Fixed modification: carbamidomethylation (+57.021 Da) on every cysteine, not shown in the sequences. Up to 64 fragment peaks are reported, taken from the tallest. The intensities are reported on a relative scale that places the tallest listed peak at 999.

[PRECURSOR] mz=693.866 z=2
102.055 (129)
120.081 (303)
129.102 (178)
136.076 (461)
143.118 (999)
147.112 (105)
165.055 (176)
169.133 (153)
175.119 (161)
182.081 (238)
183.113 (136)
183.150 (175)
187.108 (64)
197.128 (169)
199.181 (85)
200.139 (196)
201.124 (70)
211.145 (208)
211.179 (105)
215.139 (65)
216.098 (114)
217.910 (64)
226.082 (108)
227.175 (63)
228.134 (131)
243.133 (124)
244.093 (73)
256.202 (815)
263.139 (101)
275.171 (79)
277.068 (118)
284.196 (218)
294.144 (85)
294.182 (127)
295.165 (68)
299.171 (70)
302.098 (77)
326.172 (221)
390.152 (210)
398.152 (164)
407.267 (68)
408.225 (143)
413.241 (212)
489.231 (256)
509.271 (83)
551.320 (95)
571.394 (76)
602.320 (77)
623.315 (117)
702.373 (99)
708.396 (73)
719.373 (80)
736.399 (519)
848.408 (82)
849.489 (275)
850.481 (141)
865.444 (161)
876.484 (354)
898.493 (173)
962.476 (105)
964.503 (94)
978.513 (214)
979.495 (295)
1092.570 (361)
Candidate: IPPVNTNLENLY
Conf.: 0.99
Calculated mass: 1385.7191 Da; Explained intensity: 29%; Bonds covered: 7 of 11; From protein: Fibromodulin (Fmod, P50608); Location: 308-319; Species: Mus musculus
Peak labels: 102.055 imm(E), 136.076 imm(Y), 182.081 y1, 183.150 a2, 211.145 b2, 294.182 internal PPV, 295.165 y2, 407.267 b4, 408.225 internal PPVN, 509.271 internal PPVNT, 623.315 internal PPVNTN, 719.373 b7-17, 736.399 b7, 848.408 y7-18, 849.489 b8, 978.513 b9, 1092.570 b10

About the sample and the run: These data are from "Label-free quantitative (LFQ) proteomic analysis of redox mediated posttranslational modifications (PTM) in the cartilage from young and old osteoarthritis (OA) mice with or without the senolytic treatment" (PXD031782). The sample material stems from Mus musculus. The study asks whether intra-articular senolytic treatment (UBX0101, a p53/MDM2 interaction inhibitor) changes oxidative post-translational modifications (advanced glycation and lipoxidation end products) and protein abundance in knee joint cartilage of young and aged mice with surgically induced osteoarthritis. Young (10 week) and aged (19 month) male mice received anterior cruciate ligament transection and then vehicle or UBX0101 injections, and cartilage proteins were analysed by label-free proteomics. Sample conditions: strain: C57BL/6; material: knee joint cartilage; health: osteoarthritis (anterior cruciate ligament transection). Proteins were proteolysed with trypsin. Recorded on Q Exactive HF.